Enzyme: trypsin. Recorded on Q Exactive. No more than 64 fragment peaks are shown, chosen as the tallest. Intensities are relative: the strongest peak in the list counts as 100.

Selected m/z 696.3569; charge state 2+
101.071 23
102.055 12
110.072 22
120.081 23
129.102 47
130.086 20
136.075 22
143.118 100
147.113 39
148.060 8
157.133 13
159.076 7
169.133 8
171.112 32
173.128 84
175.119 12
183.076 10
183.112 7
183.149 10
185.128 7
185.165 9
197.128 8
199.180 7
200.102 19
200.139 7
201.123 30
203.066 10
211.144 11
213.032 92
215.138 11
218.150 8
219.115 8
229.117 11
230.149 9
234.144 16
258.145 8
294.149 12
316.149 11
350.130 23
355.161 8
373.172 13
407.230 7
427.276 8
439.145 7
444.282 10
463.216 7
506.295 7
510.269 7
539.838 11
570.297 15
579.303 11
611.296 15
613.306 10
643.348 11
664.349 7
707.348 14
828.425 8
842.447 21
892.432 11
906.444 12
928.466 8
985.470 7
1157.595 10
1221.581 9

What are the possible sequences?
GISDLAQHYLM[Oxidation]K
Chance of being right: 99%
Other candidates: none in contention

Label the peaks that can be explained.
147.113 = y1 | 294.149 = y2 | 407.230 = y3 | 570.297 = y4 | 707.348 = y5 | 906.444 = y7 | 510.269 = y8^2 | 1221.581 = y10 | 611.296 = y10^2 | 171.112 = b2 | 258.145 = b3 | 373.172 = b4 | 985.470 = b9 | 129.102 = y1-18 | 130.086 = y1-17 | 506.295 = y4-64 | 842.447 = y7-64 | 1157.595 = y10-64 | 579.303 = y10-64^2 | 355.161 = b4-18 | 143.118 = a2 | 230.149 = a3 | 664.349 = p-64^2 | 316.149 = internal-ISD | 101.071 = imm Q | 110.072 = imm H | 136.075 = imm Y

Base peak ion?
m/z 143.118 represents a2, namely the first 2 residues (GI), charge 1+, minus CO.

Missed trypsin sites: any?
It has none.